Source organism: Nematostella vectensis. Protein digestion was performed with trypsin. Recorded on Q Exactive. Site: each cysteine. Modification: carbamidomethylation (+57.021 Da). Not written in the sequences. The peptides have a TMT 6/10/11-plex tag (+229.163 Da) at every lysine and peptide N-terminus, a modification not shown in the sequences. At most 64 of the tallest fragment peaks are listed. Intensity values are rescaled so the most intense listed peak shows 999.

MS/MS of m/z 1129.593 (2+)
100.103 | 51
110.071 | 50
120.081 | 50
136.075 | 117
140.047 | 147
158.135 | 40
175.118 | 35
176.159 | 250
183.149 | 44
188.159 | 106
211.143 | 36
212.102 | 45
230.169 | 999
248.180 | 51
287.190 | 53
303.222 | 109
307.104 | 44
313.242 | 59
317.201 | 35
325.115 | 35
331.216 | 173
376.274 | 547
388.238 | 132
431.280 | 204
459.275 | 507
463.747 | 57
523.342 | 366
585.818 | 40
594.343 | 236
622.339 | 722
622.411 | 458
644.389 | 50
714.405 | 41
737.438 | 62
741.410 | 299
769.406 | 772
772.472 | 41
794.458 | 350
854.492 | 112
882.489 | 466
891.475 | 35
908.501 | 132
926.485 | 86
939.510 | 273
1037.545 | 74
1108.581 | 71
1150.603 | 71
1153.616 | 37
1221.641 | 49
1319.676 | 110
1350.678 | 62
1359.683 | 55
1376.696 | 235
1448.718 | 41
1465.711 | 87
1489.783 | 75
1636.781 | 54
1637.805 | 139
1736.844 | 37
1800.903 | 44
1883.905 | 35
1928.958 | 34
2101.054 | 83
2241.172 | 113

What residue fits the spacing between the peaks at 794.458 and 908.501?
Spacing 114.043 -> asparagine (N), residue mass 114.043.

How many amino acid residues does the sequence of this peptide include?
Its length is 17 residues.

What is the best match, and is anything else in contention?
TGAYFLGPNAENGN(deam)VFK
Chance of being right: 0.99

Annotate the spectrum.
120.081 [immonium F], 136.075 [immonium Y], 212.102 [PN internal], 230.169 [cleaved tag], 303.222 [a1], 331.216 [b1], 376.274 [y1], 388.238 [b2], 431.280 [a3], 459.275 [b3], 523.342 [y2], 594.343 [a4], 622.339 [b4], 622.411 [y3], 737.438 [y4], 741.410 [a5], 769.406 [b5], 794.458 [y5], 854.492 [a6], 882.489 [b6], 891.475 [y6-NH3], 908.501 [y6], 939.510 [b7], 1037.545 [y7], 1108.581 [y8], 1150.603 [b9], 1221.641 [b10], 1319.676 [y10], 1350.678 [b11], 1376.696 [y11], 1489.783 [y12], 1636.781 [b14]